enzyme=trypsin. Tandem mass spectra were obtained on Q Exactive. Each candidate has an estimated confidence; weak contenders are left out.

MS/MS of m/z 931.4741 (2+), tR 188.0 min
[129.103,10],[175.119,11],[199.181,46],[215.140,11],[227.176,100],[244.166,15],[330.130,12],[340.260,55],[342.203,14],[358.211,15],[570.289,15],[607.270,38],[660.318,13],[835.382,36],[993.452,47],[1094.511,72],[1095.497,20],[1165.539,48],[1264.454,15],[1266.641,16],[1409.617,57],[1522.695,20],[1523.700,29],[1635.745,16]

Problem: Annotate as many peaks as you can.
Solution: 175.119 y1, 199.181 a2, 227.176 b2, 340.260 b3, 342.203 internal LLD, 607.270 y5, 835.382 y7, 993.452 y9, 1094.511 y10, 1165.539 y11, 1409.617 y13, 1522.695 y14, 1523.700 y14 isotope

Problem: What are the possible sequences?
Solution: {"ILLLDEATSALDSESER": "very high"}

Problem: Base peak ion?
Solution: For m/z 227.176, the assignment is b2: the first 2 residues (IL), charge 1+.

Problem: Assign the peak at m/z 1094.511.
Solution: m/z 1094.511 is labelled y10, which refers to the last 10 residues (TSALDSESER), charge 1+.